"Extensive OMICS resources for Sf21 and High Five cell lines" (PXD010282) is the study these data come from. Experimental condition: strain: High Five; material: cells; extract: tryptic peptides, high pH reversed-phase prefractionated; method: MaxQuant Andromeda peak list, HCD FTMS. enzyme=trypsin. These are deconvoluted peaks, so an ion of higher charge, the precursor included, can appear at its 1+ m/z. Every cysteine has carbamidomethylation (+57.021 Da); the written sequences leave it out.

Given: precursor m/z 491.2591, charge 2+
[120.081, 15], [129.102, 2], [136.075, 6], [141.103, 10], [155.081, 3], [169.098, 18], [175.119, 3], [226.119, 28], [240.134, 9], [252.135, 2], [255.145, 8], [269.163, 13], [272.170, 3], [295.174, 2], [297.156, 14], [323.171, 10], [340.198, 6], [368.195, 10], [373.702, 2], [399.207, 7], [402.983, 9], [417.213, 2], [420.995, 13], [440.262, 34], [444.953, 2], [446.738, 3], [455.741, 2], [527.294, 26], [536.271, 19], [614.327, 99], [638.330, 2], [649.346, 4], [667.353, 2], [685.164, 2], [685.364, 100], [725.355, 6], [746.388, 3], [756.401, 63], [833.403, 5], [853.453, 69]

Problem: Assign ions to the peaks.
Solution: 141.103 is internal PA-CO, 155.081 is internal GP, 169.098 is internal PA, 175.119 is y1, 226.119 is b3, 240.134 is internal PAA, 255.145 is y2-NH3, 269.163 is a4, 272.170 is y2, 297.156 is b4, 340.198 is a5, 368.195 is b5, 440.262 is y4, 446.738 is y10-H2O++, 455.741 is y10++, 527.294 is y5, 614.327 is y6, 667.353 is y7-H2O, 685.364 is y7, 756.401 is y8, 853.453 is y9

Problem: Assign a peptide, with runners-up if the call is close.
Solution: AGPAASSPAPR
Estimated confidence: secure

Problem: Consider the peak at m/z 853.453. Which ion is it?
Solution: It is y9 at m/z 853.453: the last 9 residues (PAASSPAPR), charge 1+.

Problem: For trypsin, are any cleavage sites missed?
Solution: No site was missed.

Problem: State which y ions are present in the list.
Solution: y1, y2, y4, y5, y6, y7, y8, y9 and y10.